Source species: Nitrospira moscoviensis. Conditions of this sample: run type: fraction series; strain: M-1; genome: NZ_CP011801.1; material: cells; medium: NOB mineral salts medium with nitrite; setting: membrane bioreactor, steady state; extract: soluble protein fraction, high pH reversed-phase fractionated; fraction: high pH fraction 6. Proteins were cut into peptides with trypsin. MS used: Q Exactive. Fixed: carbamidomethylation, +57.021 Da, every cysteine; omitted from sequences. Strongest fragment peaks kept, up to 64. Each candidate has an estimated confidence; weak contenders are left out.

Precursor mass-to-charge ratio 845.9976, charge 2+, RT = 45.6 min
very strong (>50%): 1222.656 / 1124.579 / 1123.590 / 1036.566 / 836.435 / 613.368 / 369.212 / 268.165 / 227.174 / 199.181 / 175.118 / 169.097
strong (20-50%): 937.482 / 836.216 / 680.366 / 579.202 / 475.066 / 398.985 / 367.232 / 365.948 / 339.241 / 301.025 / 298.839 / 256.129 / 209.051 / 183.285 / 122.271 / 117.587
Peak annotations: 175.12 y1+ +R; 613.37 y5+; 227.17 b2+ +LL; 199.18 a2+
Candidate peptides: {"LLAPATVQQRPELVR": "tentative, 60%"}